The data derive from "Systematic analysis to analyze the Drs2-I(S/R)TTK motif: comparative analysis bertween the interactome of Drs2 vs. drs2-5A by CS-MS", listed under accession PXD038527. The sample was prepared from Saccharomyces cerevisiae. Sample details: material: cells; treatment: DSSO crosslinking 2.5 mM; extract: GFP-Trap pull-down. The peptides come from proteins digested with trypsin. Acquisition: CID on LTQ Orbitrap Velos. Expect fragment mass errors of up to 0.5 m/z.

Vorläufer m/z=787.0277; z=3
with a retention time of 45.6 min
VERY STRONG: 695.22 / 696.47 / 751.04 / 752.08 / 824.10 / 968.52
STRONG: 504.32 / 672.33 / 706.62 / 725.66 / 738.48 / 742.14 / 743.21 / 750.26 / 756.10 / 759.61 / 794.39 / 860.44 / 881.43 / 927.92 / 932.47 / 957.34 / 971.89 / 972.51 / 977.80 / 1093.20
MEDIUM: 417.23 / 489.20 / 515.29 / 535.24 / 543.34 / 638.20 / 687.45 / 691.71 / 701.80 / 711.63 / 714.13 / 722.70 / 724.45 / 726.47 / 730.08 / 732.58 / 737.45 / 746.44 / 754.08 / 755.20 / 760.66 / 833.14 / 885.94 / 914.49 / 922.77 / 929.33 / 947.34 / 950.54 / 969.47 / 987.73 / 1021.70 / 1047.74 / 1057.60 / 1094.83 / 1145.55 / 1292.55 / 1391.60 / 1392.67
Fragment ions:
695.22	y5
968.52	y8
824.10	b18-H2O^2
696.47	b15^2
881.43	y7
971.89	y19^2
750.26	y14^2
1093.20	b22^2
860.44	b9
794.39	y6
977.80	b20^2
687.45	b15-H2O^2
1292.55	b14
535.24	y4
833.14	b18^2
947.34	b10
417.23	b4
914.49	y18^2
1021.70	y20^2
969.47	y8 M+1
1057.60	b21^2
1391.60	b15
885.94	y17^2
515.29	b5-NH3
1392.67	b15 M+1
Top hit: AVFVN[+0.9840]GGTISSNSGVSSVC[+57.0215]EC[+57.0215]AR
Conf.: probable
PTMs: deamidation on N5, carbamidomethylation on C19 and carbamidomethylation on C21 | Monoisotopic mass: 2358.0580 Da